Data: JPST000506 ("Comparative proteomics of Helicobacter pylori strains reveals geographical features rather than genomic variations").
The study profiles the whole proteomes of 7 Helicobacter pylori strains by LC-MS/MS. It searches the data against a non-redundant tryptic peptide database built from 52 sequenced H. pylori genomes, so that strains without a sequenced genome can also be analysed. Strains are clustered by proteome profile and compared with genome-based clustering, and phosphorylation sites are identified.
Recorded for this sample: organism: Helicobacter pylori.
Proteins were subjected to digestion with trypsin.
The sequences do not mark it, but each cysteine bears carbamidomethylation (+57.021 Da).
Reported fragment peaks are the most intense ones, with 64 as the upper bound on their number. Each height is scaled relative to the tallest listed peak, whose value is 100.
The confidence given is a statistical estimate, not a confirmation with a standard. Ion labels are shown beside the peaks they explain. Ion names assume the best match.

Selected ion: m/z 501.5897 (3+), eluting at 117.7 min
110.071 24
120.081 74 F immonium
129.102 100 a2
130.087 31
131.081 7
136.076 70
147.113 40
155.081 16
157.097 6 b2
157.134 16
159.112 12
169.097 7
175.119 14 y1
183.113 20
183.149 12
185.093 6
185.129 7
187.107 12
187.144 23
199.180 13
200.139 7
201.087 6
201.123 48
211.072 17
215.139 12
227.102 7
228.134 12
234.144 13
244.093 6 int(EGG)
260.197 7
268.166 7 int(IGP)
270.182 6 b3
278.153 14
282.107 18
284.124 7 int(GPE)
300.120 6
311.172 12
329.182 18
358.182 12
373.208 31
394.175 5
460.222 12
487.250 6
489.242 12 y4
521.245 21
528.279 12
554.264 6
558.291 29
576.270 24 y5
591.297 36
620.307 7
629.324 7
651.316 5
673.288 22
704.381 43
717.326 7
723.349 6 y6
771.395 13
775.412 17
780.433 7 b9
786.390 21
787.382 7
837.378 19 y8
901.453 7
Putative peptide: GVIIGPEGGFSGQER
Match confidence: 0.98
Alternative assignments: nothing close
Modified residues: none
Bonds covered: 7 of 14
Residues whose order the peaks leave open: G1-V2, I4-E7, G12-E14